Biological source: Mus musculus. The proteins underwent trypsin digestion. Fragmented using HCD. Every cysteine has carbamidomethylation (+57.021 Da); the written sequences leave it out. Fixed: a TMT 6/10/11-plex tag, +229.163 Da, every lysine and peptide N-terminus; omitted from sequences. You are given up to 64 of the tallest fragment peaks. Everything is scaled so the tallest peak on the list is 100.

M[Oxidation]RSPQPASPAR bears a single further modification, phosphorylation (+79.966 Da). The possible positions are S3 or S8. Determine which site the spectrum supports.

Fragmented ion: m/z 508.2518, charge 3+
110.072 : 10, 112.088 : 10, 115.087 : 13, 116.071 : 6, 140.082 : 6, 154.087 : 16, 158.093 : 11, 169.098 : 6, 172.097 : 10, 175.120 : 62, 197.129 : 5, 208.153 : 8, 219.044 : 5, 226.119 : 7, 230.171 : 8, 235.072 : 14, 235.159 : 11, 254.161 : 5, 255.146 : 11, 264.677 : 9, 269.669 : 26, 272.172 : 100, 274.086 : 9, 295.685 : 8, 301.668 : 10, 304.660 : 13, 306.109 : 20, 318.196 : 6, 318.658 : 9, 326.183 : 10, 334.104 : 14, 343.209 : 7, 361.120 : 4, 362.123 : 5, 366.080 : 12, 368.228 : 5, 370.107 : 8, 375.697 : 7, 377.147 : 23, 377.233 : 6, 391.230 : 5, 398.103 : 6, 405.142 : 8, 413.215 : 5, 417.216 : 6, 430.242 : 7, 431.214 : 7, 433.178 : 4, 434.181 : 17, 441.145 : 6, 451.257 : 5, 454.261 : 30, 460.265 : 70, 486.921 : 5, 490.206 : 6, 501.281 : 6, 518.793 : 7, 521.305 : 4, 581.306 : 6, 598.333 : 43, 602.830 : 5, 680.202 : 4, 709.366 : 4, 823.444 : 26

Site assignment: S3 (M[Oxidation]RS[Phospho]PQPASPAR). Ion evidence (y(4) at 430.242, y(6) at 598.333 and y(8) at 823.444) fits S3, not S8.

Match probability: 0.90
Not ruled out: M[Oxidation]RS[Phospho]PQPASAPR 0.05
Fragment ions, taking the likeliest candidate:
| m/z | ion |
|---|---|
| 175.12 | y(1) +R |
| 343.21 | y(3) +PA |
| 430.24 | y(4) +S |
| 501.28 | y(5) +A |
| 598.33 | y(6) +P |
| 823.44 | y(8) +PQ |
| 158.09 | y(1)-NH3 |
| 326.18 | y(3)-NH3 |
| 413.22 | y(4)-NH3 |
| 581.31 | y(6)-NH3 |
| 709.37 | y(7)-NH3 |
| 301.67 | b(3)-H3PO4^2 |
| 486.92 | parent-CH4SO^3 |
| 112.09 | imm(R-NH3) |
| 230.17 | whole tag |